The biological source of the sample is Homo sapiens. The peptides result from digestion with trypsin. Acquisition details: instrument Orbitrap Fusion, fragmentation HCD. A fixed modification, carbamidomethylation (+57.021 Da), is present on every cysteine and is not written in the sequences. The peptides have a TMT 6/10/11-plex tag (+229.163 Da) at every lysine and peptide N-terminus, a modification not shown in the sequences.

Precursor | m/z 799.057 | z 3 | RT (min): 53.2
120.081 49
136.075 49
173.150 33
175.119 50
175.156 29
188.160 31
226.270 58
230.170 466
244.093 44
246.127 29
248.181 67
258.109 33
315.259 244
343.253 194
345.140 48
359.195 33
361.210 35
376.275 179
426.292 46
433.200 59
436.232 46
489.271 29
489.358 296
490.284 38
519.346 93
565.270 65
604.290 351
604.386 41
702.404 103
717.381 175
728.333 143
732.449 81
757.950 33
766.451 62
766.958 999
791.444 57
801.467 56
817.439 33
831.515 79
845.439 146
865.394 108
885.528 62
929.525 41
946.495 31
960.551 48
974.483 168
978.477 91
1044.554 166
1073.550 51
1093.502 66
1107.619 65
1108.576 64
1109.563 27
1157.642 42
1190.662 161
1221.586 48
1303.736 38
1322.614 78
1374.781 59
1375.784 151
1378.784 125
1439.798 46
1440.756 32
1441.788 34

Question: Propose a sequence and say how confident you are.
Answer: MQDLQEVTQDLHYENFR
Confidence in the match: 99%
Alternatives: none

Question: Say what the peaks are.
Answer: 120.081: imm. F, 136.075: imm. Y, 175.119: y1, 230.170: tag ion, 345.140: TQD internal, 361.210: b1, 433.200: y6++, 436.232: y3, 489.271: b2, 565.270: y4, 604.290: b3, 717.381: b4, 728.333: y5, 817.439: a5, 845.439: b5, 865.394: y6, 974.483: b6, 978.477: y7, 1073.550: b7, 1093.502: y8, 1322.614: y10

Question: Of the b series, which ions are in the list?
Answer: b1, b2, b3, b4, b5, b6 and b7.

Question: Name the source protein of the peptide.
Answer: Septin-2 (SEPTIN2, Q15019), residues 284 to 300.

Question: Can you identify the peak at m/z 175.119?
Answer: m/z 175.119 is due to y1, that is, the last residue (R), charge 1+.